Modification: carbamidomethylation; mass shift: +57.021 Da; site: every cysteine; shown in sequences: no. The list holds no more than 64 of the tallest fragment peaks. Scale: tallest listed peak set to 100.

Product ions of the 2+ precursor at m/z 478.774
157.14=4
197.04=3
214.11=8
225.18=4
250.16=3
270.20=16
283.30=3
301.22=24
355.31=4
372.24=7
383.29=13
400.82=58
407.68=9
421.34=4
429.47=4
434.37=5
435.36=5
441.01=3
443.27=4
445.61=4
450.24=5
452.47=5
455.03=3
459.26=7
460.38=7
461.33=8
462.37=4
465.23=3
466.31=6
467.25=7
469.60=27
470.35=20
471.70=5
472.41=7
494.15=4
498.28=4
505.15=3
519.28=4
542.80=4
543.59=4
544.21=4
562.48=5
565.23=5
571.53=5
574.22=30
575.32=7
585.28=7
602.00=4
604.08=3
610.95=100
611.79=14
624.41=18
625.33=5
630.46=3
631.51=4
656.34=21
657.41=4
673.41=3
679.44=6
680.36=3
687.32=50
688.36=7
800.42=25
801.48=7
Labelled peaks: 157.14 -> b2, 270.20 -> b3, 301.22 -> y3, 355.31 -> a4, 372.24 -> y4, 383.29 -> b4, 400.82 -> y8++, 459.26 -> y5, 469.60 -> p-H2O++, 498.28 -> b5, 574.22 -> y6, 575.32 -> y6 isotope, 585.28 -> b6, 656.34 -> b7, 657.41 -> b7 isotope, 687.32 -> y7, 688.36 -> y7 isotope, 800.42 -> y8, 801.48 -> y8 isotope
Proposed sequence: GVIIDSAPGK 99%
Modified residues: none; Chemical formula: C42H73N11O14; Calculated mass: 955.5338 Da; Matched intensity: 49%; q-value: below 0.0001

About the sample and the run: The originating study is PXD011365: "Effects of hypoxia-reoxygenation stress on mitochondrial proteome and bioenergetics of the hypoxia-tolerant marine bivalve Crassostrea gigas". The sample was sourced from Magallana gigas. Sample details: material: gill mitochondria; extract: phosphoprotein-enriched mitochondrial proteins. The peptides result from digestion with trypsin. The fragment scans are low resolution (about ±0.5 m/z).